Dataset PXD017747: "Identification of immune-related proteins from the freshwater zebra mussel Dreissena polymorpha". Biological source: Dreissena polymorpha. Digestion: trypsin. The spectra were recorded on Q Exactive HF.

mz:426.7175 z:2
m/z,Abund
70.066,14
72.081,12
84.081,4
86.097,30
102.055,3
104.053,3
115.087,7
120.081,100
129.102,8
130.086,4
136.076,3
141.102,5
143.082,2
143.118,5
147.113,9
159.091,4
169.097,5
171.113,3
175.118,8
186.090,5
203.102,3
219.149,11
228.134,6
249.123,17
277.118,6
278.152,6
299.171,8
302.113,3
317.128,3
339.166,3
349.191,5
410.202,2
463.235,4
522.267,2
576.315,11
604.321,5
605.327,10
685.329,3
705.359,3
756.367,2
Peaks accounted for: 84.081 imm. K-NH3; 86.097 imm. L/I; 102.055 imm. E; 104.053 imm. M; 120.081 imm. F; 129.102 y1-H2O; 130.086 y1-NH3; 147.113 y1; 228.134 int LN; 249.123 a2; 277.118 b2; 278.152 y2; 299.171 int LNA; 317.128 int NAM; 349.191 y3; 463.235 y4; 576.315 y5; 705.359 y6
Best candidate: FELNAMK - firm
Modified residues: none
Molecular formula: C38H61N9O11S
Theoretical neutral mass: 851.4211 Da
Precursor mass error: -0.8 ppm
Bonds covered: 6 of 6
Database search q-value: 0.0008
From protein: C1q domain-containing protein (DPMN_192722, A0A9D4BH43)
Taxon: Dreissena polymorpha